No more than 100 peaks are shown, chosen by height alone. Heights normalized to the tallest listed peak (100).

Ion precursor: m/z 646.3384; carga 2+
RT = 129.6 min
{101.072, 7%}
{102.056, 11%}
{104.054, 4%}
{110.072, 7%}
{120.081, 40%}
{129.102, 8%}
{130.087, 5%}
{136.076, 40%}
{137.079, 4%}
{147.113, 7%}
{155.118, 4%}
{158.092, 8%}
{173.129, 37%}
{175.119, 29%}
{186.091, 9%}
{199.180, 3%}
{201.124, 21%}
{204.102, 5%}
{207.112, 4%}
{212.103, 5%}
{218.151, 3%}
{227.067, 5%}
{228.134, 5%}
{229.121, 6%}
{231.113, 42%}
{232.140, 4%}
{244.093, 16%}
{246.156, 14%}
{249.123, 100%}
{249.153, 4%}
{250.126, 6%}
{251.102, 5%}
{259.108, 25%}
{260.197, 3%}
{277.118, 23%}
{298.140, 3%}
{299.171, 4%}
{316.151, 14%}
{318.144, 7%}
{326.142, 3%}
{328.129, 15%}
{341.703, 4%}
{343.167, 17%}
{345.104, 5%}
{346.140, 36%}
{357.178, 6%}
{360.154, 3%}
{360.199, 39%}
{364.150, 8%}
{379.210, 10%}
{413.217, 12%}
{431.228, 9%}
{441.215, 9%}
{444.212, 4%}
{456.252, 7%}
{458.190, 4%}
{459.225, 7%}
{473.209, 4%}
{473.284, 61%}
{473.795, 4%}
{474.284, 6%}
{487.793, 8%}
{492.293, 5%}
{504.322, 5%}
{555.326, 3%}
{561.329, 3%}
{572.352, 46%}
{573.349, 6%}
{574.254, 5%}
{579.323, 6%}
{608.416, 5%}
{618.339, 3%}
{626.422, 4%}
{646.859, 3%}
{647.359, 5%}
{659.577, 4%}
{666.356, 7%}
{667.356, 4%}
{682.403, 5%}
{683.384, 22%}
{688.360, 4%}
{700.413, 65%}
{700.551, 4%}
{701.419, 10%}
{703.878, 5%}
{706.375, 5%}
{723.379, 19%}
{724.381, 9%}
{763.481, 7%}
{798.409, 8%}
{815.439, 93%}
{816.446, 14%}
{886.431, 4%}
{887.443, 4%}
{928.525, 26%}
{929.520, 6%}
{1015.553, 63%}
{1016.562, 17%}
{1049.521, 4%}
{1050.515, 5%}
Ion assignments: a2 (249.12); y7 (815.44); y6 (700.41); y9 (1015.55); y4 (473.28); y5 (572.35); F immonium (120.08); y3 (360.20); internal SL-CO (173.13); b3-H2O (346.14); y1 (175.12); y8 (928.53); b2-H2O (259.11); b2 (277.12); y6-NH3 (683.38); internal SL (201.12); y9+i (1016.56); internal DQ (244.09); internal SLD (316.15); y2 (246.16); y7+i (816.45); a1 (102.06); y6+i (701.42); b3 (364.15); y7-NH3 (798.41); y1-NH3 (158.09); b4-H2O (459.23); y4-NH3 (456.25); Q immonium (101.07); y8+i (929.52); y4+i (474.28); internal LDQ (357.18); a2+i (250.13); b5-H2O (574.25); internal QV (228.13); internal SLDQ (444.21); internal INA (299.17); internal SLD-H2O (298.14); y5-NH3 (555.33)
Assignment: EFSLDQVINAR (99%)
Precursor error: +4.2 ppm
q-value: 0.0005
Order not fixed by the main ion series: E1-F2

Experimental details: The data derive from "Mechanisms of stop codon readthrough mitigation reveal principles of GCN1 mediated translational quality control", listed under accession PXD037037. The study covers Caenorhabditis elegans and Homo sapiens. The peptides come from proteins digested with trypsin. The fragmentation method was HCD, and the measurements were made on Q Exactive HF.